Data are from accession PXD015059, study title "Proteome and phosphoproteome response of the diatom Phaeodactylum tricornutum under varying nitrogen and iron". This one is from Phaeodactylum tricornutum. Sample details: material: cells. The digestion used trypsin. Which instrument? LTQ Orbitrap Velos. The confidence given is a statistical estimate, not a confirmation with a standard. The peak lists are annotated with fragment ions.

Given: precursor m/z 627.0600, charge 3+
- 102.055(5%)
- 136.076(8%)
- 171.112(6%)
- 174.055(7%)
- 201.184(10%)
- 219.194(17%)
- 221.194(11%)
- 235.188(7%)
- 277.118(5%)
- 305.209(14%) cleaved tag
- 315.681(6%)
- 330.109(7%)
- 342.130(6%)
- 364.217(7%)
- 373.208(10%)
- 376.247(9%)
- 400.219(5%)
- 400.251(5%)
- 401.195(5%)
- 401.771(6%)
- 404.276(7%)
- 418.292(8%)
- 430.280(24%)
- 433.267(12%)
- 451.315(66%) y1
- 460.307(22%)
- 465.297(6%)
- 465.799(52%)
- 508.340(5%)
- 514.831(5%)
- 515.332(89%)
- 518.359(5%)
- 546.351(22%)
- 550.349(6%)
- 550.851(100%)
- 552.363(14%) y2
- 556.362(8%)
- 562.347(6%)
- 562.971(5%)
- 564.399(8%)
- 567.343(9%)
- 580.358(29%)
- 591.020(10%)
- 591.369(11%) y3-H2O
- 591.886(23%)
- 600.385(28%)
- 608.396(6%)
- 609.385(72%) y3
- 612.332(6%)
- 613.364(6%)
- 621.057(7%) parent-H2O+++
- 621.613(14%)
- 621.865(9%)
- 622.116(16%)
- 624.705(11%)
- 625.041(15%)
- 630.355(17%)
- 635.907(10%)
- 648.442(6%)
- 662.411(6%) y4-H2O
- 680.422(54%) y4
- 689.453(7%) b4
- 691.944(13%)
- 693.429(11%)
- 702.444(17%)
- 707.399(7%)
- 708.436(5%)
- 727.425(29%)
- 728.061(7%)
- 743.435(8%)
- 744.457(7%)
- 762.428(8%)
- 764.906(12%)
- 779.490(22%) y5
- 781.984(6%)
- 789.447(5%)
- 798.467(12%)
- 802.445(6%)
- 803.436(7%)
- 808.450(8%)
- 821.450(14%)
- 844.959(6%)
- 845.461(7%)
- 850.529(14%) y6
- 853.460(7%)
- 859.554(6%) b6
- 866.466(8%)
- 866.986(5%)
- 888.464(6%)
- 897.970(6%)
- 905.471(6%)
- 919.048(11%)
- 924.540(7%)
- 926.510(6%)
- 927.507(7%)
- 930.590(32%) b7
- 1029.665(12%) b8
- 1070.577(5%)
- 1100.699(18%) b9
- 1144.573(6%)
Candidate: [+304.2054]-SLAILGAVAVAGTK[+304.2054] (probable, 90%)
Modified residues: an iTRAQ 8-plex tag on the N-terminus and an iTRAQ 8-plex tag on K14
Elemental formula: C71[13C]14H151N21[15N]2O23
Mass error: -9.7 ppm